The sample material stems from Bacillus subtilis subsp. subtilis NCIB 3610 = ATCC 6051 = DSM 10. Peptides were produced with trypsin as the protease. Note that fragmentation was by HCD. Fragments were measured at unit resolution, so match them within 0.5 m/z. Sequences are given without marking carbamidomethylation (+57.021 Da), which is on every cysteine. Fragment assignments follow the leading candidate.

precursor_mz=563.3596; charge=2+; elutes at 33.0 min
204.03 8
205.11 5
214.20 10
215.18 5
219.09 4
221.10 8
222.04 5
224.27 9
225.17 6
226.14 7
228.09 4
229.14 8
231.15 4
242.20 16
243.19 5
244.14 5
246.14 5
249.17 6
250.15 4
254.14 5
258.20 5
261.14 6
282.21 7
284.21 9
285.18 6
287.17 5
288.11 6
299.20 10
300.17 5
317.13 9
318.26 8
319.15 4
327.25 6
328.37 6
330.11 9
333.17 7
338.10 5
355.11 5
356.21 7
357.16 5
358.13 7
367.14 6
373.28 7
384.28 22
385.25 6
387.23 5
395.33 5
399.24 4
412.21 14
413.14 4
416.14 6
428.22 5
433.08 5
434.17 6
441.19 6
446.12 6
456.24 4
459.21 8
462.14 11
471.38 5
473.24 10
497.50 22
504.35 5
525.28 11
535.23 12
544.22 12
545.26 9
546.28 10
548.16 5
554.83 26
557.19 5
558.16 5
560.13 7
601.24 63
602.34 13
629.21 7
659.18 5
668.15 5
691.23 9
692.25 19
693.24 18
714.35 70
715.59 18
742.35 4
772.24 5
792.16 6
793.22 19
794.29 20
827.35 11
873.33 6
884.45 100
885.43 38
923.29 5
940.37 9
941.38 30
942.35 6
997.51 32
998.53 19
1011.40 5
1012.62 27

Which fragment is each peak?
y2 246.14
y4 416.14
y5 473.24
y6 544.22
y7 601.24
y8 714.35
y9 827.35
y10 884.45
y11 997.51
b2 242.20
b3 299.20
b4 412.21
b5 525.28
y2-H2O 228.09
a2 214.20
a4 or b9^2 384.28
b4+i 413.14
y7+i 602.34
y10+i 885.43
y11+i 998.53

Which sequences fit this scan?
KIGIIGAGGIAR, 99%